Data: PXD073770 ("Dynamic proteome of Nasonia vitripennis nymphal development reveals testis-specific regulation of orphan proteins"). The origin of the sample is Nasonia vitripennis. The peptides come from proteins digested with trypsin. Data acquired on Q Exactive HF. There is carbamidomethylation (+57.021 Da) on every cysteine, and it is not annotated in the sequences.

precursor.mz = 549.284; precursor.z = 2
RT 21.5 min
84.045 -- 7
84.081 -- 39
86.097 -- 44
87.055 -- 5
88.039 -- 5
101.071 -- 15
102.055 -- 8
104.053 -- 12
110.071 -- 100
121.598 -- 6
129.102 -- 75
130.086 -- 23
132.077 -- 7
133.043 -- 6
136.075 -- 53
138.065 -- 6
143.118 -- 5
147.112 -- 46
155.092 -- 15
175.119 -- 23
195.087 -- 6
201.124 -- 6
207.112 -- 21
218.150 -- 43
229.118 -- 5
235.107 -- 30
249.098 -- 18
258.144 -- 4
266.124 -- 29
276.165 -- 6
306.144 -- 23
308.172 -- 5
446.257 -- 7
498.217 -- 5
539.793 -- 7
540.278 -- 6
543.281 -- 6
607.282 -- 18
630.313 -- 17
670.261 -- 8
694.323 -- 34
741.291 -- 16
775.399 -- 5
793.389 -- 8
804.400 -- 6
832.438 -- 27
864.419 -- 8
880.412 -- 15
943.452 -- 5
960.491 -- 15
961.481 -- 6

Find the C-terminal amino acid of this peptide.
Lysine (K)

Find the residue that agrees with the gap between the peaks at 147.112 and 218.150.
Peak-to-peak difference 71.038; matches alanine (A), residue mass 71.037.

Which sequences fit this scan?
- HQGLSELDAK - almost certain

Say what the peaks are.
84.045 [immonium E-H2O], 84.081 [immonium K-NH3], 86.097 [immonium L/I], 88.039 [immonium D], 101.071 [immonium Q], 102.055 [immonium E], 110.071 [immonium H], 129.102 [y1-H2O], 130.086 [y1-NH3], 147.112 [y1], 201.124 [y2-NH3], 218.150 [y2], 229.118 [int(LD)], 249.098 [b2-NH3], 258.144 [int(GLS)], 266.124 [b2], 446.257 [y4], 540.278 [prec-H2O++], 832.438 [y8], 880.412 [b8], 960.491 [y9]